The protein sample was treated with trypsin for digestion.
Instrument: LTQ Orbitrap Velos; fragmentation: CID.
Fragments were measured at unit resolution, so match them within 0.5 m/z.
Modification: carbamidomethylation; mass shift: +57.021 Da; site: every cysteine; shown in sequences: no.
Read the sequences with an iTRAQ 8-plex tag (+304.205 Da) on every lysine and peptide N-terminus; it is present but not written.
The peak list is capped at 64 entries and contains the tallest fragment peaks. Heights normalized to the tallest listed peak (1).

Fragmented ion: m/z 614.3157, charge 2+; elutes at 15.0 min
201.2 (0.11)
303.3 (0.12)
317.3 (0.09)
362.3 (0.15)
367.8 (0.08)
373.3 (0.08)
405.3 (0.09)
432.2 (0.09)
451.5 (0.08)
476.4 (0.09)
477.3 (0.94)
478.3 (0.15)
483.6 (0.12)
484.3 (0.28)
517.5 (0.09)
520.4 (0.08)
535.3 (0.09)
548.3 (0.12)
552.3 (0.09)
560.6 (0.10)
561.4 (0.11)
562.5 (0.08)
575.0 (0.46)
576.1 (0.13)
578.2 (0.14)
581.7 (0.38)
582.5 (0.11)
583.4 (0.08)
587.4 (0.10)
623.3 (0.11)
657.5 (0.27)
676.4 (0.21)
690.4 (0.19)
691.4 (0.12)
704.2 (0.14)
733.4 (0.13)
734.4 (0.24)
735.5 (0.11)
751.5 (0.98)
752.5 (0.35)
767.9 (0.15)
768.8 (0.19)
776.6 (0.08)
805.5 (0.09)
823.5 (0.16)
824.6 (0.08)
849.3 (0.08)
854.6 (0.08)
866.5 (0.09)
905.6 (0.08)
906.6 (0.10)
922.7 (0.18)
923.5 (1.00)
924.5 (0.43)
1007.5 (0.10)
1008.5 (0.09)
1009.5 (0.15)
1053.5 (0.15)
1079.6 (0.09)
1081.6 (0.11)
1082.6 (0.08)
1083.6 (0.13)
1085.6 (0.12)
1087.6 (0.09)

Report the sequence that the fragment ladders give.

The precursor, m/z 614.3157 with charge state 2+, has neutral mass 1226.617 Da.

From the C-terminus, the y series, with water plus one proton (19.018) as its origin:
y ion 405.3: +386.3 = an unread stretch
y ion 552.3: +147.0 = F
y ion 623.3: +71.0 = A
y ion 751.5: +128.2 = Q
y ion 866.5: +115.0 = D
Gap between the last y ion and the whole peptide (MH+): 361.1 = G with the terminal +304.21

Reading from the N-terminal end, the b series starts at a proton (1.007):
b1 362.3: +361.3 = G with the terminal +304.21
b2 477.3: +115.0 = D
b4 676.4: +199.1 = a gap that may be A + Q (this step gives no order)
b5 823.5: +147.1 = F
b7 1053.5: +230.0 = a gap that may be D + D, or E + T, or M + V (this step gives no order)
End of the b ladder to MH+ - H2O: 156.1 = R

Putting the steps together: GDQAF[230.0 Da]R. This is not a full sequence.

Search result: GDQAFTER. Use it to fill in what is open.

The gap of 230.0 is TE, calculated 230.090.
Whole peptide: calculated 1226.620 Da, measured 1226.617.

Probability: 0.99
Ion assignments: y6 (751.5), b2 (477.3), y6 M+1 (752.5), y6-17 (734.4), b4 (676.4), b5 (823.5), b7 (1053.5), b2 M+1 (478.3), b1 (362.3), y6-18 (733.4), y5 (623.3), y6-17 M+1 (735.5), b3-18 (587.4), b6-18 (906.6), y3 (405.3), y4-17 (535.3), y7 (866.5), b5-18 (805.5), y4 (552.3), b5 M+1 (824.6)